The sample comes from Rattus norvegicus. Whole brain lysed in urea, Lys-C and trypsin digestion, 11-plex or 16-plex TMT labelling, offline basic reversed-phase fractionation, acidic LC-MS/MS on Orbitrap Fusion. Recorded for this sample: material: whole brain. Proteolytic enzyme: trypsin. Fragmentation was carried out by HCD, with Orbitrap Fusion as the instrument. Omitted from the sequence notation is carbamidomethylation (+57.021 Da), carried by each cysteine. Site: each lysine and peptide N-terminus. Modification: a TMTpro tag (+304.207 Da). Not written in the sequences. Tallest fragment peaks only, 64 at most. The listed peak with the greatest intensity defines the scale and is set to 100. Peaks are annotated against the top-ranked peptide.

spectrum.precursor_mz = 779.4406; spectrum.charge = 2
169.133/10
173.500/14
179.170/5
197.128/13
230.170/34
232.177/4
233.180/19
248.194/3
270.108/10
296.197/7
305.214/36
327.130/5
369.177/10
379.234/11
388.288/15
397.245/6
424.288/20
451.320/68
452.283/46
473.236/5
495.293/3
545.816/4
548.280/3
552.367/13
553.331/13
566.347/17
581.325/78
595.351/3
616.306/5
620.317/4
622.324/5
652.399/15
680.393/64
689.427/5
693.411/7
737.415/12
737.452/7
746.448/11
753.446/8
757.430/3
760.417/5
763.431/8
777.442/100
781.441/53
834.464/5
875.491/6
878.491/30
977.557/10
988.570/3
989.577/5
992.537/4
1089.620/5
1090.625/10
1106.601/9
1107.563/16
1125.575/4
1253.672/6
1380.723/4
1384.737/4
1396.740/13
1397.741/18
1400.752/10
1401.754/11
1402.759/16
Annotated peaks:
451.320	y1
566.347	y2
777.442	y4
977.557	y6
1106.601	y7
452.283	b1
581.325	b2
680.393	b3
781.441	b4
878.491	b5
992.537	b6
1107.563	b7
760.417	y4-NH3
763.431	b4-H2O
424.288	a1
553.331	a2
652.399	a3
753.446	a4
327.130	int PND
305.214	intact tag
Best match: FEVTPNDK 99%
PTMs: only the fixed ones; Mass error: -1.9 ppm; Cleavages seen: 7 of 7; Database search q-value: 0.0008; Residues the ladder does not order: none